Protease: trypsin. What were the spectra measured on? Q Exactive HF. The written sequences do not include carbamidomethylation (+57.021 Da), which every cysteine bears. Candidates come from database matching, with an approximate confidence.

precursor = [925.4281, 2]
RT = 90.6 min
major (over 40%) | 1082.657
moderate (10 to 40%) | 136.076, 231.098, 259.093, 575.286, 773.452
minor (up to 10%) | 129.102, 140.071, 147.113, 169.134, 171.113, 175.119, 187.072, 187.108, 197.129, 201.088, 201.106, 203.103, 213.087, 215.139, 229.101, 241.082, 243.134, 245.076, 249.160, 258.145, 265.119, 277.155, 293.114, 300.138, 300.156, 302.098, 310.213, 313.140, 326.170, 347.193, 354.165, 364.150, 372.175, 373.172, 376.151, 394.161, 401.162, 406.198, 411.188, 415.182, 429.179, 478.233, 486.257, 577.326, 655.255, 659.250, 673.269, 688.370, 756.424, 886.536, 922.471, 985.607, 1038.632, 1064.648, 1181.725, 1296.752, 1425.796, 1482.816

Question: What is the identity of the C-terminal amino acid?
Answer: Lysine, K.

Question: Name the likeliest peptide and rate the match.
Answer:
  TEYLEYEAYIPMAEK (99%)

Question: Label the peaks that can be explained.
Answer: y1 (147.113), y3 (347.193), y4 (478.233), y5 (575.286), y6 (688.370), y8 (922.471), b2 (231.098), b3 (394.161), y1-H2O (129.102), y2-H2O (258.145), b2-H2O (213.087), b3-H2O (376.151), a2 (203.103), PMA internal (300.138), YEA internal (364.150), EYL internal (406.198), PMAE internal (429.179), imm Y (136.076)

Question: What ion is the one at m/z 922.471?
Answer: The ion at m/z 922.471 is y8, corresponding to the last 8 residues (AYIPMAEK), charge 1+.

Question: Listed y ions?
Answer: y1, y3, y4, y5, y6 and y8.